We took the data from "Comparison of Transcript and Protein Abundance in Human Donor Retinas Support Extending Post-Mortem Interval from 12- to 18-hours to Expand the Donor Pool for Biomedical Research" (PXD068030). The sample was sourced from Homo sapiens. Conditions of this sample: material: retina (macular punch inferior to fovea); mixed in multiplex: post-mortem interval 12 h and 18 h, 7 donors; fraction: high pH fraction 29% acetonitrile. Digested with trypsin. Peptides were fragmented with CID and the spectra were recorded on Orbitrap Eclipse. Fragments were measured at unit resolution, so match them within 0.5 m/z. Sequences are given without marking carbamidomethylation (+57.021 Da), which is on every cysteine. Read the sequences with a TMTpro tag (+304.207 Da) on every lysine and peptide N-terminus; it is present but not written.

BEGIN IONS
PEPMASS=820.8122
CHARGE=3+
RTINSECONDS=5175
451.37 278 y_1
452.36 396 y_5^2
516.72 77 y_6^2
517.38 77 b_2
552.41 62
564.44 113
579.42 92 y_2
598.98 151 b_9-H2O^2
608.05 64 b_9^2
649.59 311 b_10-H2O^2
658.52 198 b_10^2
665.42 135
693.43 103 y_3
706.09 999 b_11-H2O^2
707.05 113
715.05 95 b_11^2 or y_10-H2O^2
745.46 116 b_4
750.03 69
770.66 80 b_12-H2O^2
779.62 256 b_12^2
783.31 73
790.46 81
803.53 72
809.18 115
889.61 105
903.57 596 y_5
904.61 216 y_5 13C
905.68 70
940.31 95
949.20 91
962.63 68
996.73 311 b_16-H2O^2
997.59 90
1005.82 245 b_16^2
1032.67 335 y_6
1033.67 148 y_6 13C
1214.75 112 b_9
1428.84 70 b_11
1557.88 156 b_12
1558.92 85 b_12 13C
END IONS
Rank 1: IVDIGPDSLTIEPLNQK
Confidence: near certain
Mods: only the fixed ones; Elemental formula: C98[13C]14H188N22[15N]4O34; Share of listed intensity explained: 80%; Backbone bonds with an ion: 9 of 16; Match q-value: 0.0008; From protein: Unconventional myosin-VI (MYO6, Q9UM54); Location: 21-37; Organism: Homo sapiens; Neutral mass: 2459.415 Da; Order taken from the database: I1-V2, D3-I4, G5-L9, P13-L14